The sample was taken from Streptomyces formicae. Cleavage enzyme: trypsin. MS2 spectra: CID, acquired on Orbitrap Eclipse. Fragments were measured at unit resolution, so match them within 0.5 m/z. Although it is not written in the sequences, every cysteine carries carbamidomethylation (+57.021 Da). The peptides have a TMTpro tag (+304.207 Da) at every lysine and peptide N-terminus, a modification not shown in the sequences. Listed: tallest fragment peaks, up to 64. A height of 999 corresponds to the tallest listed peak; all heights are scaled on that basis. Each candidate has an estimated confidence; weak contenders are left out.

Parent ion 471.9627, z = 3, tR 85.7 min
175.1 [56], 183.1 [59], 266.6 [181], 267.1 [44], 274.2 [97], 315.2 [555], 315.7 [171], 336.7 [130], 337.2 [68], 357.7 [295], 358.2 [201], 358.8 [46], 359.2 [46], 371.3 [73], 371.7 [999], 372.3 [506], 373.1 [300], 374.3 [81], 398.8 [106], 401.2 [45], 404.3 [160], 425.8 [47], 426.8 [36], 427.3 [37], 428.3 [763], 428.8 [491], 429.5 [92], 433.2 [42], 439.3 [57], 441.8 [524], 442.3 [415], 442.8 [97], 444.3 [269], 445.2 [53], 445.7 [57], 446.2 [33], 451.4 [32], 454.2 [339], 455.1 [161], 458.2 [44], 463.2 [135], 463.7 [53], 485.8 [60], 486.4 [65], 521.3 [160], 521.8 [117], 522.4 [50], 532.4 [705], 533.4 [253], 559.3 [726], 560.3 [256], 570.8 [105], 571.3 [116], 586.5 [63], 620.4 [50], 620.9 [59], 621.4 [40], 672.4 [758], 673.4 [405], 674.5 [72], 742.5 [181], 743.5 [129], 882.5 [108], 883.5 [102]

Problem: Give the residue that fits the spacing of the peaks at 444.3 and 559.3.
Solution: The separation is 115.0, consistent with aspartate (D) at residue mass 115.0.

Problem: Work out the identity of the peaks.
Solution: 428.3: b5++; 672.4: y6; 559.3: y5; 532.4: b2; 441.8: y8++; 673.4: y6 13C; 444.3: y4; 560.3: y5 13C; 533.4: b2 13C; 742.5: b4; 404.3: b1; 521.3: b7++; 336.7: y6++; 571.3: b8++; 882.5: y8; 274.2: y2; 485.8: b6++; 175.1: y1; 445.2: y4 13C; 620.4: b9++; 427.3: y4-NH3

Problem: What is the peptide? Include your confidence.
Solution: VQPLLDAVVR
Estimated confidence: near certain, 99%